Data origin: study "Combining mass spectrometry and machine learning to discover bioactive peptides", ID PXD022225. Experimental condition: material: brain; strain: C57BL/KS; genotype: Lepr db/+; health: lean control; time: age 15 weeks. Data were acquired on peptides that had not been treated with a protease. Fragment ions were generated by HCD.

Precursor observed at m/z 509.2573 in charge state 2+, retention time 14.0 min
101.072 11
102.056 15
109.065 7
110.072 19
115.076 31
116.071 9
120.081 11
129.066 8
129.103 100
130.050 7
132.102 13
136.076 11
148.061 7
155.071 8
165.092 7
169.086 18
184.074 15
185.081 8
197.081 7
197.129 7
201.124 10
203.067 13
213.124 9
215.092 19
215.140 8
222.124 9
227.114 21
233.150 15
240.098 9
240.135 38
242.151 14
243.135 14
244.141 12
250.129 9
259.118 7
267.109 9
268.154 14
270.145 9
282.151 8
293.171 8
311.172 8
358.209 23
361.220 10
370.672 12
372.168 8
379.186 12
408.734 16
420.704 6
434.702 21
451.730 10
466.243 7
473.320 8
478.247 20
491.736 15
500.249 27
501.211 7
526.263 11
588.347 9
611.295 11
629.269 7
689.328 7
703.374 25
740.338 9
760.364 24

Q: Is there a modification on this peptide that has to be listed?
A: No modifications to list.

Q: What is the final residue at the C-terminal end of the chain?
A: Leucine or isoleucine [L/I].

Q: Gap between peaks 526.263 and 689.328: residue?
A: Gap 163.065: tyrosine (Y), residue mass 163.063.

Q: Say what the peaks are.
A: {"101.07": "immonium Q", "102.06": "a1", "110.07": "immonium H", "132.10": "y1", "136.08": "immonium Y", "240.14": "b2-18", "242.15": "y2-18", "243.14": "y2-17", "311.17": "b3-18", "370.67": "b6-18^2+", "372.17": "y6-17^2+", "434.70": "b7-18^2+", "500.25": "p-18^2+", "501.21": "AYHE internal", "526.26": "y4", "611.30": "b5-18", "689.33": "y5", "740.34": "b6-18", "760.36": "y6"}

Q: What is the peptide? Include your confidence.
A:
1. EKAYHEQL: 99%

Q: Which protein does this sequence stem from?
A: Tubulin alpha-1A chain (Tuba1a, P68369), residues 279 to 286 (not unique: other genes encoding it, 6).

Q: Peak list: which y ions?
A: y1, y4, y5 and y6.